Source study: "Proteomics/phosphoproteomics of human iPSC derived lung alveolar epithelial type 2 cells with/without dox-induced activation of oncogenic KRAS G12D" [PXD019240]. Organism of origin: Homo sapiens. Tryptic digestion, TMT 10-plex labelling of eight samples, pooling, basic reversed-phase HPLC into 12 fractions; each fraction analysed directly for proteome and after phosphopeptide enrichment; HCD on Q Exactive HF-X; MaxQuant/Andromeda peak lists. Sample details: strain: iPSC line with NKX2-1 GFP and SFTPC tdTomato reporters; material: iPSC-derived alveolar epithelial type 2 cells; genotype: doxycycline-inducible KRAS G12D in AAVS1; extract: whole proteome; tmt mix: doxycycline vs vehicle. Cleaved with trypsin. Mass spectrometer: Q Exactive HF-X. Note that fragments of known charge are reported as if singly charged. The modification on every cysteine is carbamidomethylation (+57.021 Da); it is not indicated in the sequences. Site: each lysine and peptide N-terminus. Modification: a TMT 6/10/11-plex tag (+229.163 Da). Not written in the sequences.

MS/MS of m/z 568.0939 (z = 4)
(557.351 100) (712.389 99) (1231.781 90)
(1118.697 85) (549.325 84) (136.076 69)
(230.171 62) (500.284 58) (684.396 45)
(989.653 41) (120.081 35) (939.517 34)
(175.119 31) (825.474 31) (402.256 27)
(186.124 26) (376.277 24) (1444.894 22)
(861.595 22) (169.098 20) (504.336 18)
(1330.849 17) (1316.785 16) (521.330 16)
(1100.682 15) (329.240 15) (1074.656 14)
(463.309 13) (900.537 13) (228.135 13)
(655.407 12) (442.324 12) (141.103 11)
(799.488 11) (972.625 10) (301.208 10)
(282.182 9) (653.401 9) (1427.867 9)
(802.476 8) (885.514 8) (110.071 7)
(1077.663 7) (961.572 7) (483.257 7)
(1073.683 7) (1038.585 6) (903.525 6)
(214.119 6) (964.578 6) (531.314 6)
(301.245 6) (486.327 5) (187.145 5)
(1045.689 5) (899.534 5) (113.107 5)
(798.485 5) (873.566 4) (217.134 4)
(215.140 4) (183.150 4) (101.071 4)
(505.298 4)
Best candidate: ATFYLNVLEQKQK (99%)
Modified residues: only the fixed ones | Formula: C97[13C]12H176N21[15N]3O27 | Matched intensity: 67% | Cleavages seen: 12 of 12 | Neutral mass: 2268.346 Da | Residues the ladder does not order: none
Peak assignments:
| m/z | ion |
|---|---|
| 712.389 | b4 |
| 1231.781 | y6 |
| 1118.697 | y5 |
| 549.325 | b3 |
| 136.076 | immonium Y |
| 230.171 | intact tag |
| 684.396 | a4 |
| 989.653 | y4 |
| 120.081 | immonium F |
| 939.517 | b6 |
| 825.474 | b5 |
| 402.256 | b2 |
| 186.124 | internal-NV-CO |
| 376.277 | y1 |
| 1444.894 | y8 |
| 861.595 | y3 |
| 504.336 | y2 |
| 1330.849 | y7 |
| 521.330 | a3 |
| 1100.682 | y5-H2O |
| 228.135 | internal-LN |
| 972.625 | y4-NH3 |
| 301.208 | b1 |
| 1427.867 | y8-NH3 |
| 1038.585 | b7 |
| 214.119 | internal-NV |
| 531.314 | b3-H2O |
| 486.327 | y2-H2O |
| 101.071 | immonium Q |